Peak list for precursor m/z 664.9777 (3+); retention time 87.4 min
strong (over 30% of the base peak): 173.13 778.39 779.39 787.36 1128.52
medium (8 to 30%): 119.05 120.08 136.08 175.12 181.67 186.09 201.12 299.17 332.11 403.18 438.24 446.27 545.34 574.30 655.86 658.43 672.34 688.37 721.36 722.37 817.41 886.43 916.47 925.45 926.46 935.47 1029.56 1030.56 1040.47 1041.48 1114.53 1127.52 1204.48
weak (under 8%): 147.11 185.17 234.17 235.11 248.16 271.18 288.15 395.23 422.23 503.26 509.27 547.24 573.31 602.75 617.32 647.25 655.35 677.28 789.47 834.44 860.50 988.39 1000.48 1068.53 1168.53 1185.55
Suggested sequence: TVTDDYLANNVDYASGFK (confidence 99%)
Modified residues: none
Chemical formula: C88H129N21O32
Explained intensity: 32%
Bond coverage: 10 of 17
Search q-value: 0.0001
Species: Mycobacterium tuberculosis
Observed mass: 1991.911 Da
Order taken from the database: T1-V2, T3-L7, S15-F17
Fragment matches: 120.08 (immonium F); 136.08 (immonium Y); 147.11 (y1); 173.13 (a2); 201.12 (b2); 299.17 (internal-LAN); 332.11 (internal-TDD); 438.24 (y4); 509.27 (y5); 672.34 (y6); 677.28 (b6-H2O); 787.36 (y7); 886.43 (y8); 1000.48 (y9); 1114.53 (y10); 1168.53 (y11-NH3); 1185.55 (y11)
Probably co-isolated: SLSDFGFANVDR, charge 2, m/z 664.32; its peaks: 175.12 (y1); 288.15 (b3); 403.18 (b4); 503.26 (y4); 574.30 (y5); 721.36 (y6); 778.39 (y7); 925.45 (y8); 1127.52 (y10)

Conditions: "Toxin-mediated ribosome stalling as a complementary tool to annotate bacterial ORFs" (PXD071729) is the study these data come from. The sample is from Mycobacterium tuberculosis H37Rv. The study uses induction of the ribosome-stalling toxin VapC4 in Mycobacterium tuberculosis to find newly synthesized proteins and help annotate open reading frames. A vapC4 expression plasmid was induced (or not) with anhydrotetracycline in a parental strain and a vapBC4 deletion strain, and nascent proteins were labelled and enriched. enzyme=trypsin. The instrument in this experiment was Orbitrap Eclipse.